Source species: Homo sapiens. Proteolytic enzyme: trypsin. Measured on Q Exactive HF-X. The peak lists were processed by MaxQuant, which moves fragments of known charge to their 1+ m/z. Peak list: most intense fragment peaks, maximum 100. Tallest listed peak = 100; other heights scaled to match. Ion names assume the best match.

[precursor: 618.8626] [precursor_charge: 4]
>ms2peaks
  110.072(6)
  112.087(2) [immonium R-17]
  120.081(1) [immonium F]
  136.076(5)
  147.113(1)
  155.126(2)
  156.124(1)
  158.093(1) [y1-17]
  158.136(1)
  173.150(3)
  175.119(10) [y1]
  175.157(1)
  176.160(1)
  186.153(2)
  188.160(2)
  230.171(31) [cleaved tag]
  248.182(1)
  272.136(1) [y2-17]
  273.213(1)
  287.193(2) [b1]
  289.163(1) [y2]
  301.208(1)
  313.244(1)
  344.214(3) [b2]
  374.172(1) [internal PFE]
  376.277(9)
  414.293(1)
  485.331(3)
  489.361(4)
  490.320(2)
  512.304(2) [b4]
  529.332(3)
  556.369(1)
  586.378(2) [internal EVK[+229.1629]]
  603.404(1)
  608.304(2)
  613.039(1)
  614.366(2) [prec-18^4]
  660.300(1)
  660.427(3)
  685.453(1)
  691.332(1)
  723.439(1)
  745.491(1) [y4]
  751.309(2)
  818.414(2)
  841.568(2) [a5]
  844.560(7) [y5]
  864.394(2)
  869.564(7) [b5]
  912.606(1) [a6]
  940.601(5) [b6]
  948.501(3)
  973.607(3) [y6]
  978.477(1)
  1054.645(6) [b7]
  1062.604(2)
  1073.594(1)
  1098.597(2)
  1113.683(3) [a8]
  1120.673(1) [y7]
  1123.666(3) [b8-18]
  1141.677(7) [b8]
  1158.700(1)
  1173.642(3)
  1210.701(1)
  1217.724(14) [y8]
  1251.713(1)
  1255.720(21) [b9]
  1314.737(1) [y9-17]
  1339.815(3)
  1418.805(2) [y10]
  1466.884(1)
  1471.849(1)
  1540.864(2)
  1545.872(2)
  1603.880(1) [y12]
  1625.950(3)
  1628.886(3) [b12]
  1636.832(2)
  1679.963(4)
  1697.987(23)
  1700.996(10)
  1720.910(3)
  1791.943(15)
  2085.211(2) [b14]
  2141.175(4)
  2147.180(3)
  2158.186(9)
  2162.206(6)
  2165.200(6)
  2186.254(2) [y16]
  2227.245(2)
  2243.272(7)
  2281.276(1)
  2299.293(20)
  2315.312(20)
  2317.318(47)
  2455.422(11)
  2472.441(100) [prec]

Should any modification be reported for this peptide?
Yep: a TMT 6/10/11-plex tag on the N-terminus, a TMT 6/10/11-plex tag on K5 and a TMT 6/10/11-plex tag on K14.

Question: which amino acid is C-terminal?
R = arginine.

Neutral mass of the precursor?
2471.421 Da [(m/z − 1.00728) × 4].

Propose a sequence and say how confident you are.
[+229.1629]-GGPAK[+229.1629]ANSNPFEVK[+229.1629]VNR
Confidence: 99%
Other possibilities: none found

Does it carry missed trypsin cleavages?
The missed-cleavage count is 2, with no cut after K5 and K14.

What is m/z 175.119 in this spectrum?
Peak at m/z 175.119, assigned y1: the last residue (R), charge 1+.